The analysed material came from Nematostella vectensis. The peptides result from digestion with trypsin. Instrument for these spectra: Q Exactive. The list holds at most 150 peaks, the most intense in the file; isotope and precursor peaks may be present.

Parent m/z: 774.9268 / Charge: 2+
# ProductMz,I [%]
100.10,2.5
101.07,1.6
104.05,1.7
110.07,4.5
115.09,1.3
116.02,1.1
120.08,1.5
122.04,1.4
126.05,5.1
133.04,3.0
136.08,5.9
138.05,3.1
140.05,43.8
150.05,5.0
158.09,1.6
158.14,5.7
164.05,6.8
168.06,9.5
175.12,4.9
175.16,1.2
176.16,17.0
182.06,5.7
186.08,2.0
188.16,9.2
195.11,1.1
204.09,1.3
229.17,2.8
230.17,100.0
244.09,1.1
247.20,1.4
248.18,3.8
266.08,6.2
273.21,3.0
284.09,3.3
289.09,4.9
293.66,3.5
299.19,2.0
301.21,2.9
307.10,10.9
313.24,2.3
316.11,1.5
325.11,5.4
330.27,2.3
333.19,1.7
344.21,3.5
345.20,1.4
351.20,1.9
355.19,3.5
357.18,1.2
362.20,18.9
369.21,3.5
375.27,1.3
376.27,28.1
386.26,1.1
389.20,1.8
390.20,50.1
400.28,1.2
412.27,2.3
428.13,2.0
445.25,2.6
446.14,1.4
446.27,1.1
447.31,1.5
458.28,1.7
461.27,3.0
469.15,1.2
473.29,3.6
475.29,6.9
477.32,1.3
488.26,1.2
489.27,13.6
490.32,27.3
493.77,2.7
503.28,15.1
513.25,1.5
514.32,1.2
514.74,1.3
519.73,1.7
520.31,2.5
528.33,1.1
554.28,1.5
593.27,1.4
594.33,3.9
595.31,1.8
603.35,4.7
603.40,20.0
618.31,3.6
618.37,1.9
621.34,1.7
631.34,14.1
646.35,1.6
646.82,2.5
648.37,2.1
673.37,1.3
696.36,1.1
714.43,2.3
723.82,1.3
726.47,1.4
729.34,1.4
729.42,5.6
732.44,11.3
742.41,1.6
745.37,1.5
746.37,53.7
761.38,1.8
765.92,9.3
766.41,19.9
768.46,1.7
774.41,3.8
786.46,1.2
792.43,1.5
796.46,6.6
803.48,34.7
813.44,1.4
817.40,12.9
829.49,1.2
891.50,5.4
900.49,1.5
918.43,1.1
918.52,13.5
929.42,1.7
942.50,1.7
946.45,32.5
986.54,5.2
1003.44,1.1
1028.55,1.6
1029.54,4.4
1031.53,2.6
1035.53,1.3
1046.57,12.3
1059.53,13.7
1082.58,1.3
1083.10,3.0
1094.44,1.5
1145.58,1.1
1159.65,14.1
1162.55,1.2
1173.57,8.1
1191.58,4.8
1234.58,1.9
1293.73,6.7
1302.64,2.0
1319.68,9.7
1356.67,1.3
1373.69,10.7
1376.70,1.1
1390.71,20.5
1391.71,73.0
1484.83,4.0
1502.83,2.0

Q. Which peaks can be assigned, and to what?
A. 230.17 (whole tag) | 746.37 (b4+) | 390.20 (b1+) | 803.48 (y5+) | 946.45 (b6+) | 376.27 (y1+) | 490.32 (y2+) | 603.40 (y3+) | 766.41 (precursor-NH3++) | 362.20 (a1+) | 503.28 (b2+) | 631.34 (b3+) | 1159.65 (y8+) | 1059.53 (b7+) | 817.40 (b5+) | 1046.57 (y7+) | 732.44 (y4+) | 765.92 (precursor-H2O++) | 1173.57 (b8+) | 475.29 (a2+) | 603.35 (a3+) | 1029.54 (y7-NH3+) | 473.29 (y2-NH3+) | 133.04 (immonium C(cam)) | 1031.53 (a7+) | 714.43 (y4-H2O+) | 929.42 (b6-NH3+) | 1028.55 (y7-H2O+) | 101.07 (immonium Q) | 316.11 (int(DAE)) | 900.49 (y6-H2O+) | 729.34 (b4-NH3+) | 357.18 (int(LQD)) | 786.46 (y5-NH3+) | 1145.58 (a8+) | 244.09 (int(QD))

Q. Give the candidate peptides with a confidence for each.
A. (+229.16)-C(+57.02)LQDAEINK(+229.16) (confidence 99%)

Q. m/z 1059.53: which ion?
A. m/z 1059.53, ion b7+, the first 7 residues (CLQDAEI), charge 1+.

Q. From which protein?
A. Stress-70 protein, mitochondrial (NEMVEDRAFT_v1g86017, A7RLN7), residues 328 to 336.